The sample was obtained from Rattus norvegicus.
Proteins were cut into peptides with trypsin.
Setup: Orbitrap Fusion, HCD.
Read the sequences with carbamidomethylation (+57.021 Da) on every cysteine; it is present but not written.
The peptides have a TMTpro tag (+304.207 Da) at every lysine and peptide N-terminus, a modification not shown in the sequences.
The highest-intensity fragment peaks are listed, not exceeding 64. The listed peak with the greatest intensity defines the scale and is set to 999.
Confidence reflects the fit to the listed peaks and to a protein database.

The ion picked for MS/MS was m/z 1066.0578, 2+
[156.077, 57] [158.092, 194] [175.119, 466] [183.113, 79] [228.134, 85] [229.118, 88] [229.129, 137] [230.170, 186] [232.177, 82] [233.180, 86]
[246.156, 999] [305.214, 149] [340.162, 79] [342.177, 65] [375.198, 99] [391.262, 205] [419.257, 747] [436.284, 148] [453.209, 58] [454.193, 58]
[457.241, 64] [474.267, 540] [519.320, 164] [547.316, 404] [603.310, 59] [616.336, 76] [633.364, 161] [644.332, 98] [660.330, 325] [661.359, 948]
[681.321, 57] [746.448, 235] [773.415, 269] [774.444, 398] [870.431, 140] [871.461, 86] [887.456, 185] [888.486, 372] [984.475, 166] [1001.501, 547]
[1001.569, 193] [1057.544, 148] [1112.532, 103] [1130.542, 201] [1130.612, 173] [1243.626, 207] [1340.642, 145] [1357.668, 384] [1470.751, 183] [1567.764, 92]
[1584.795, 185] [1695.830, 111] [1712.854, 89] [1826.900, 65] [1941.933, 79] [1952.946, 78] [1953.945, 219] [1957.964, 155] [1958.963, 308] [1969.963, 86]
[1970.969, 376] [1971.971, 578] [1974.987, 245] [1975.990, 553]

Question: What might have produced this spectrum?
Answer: NQNINLENNLGEVEAR
Probability: 99%

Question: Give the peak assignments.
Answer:
* 246.16 = y2
* 661.36 = b3
* 419.26 = b1
* 1001.50 = y9
* 474.27 = y4
* 175.12 = y1
* 547.32 = b2
* 774.44 = b4
* 1357.67 = y12
* 888.49 = b5
* 660.33 = y6
* 773.42 = y7
* 746.45 = a4
* 1243.63 = y11
* 391.26 = a1
* 1130.54 = y10
* 158.09 = y1-NH3
* 1001.57 = b6
* 887.46 = y8
* 1584.80 = y14
* 1470.75 = y13
* 1130.61 = b7
* 984.48 = y9-NH3
* 519.32 = a2
* 633.36 = a3
* 305.21 = tag ion
* 1057.54 = precursor-NH3^2
* 1340.64 = y12-NH3
* 870.43 = y8-NH3
* 229.13 = y2-NH3
* 1695.83 = y15-NH3
* 1112.53 = y10-H2O
* 375.20 = y3
* 644.33 = b3-NH3
* 1567.76 = y14-NH3
* 1712.85 = y15
* 229.12 = EV internal
* 871.46 = b5-NH3
* 228.13 = NI internal
* 342.18 = NIN internal
* 457.24 = y4-NH3
* 603.31 = y5

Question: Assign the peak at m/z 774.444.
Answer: m/z 774.444 = b4; the first 4 residues (NQNI), charge 1+.

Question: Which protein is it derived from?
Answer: Keratin, type I cytoskeletal 18 (Krt18, Q5BJY9), residues 308 to 323.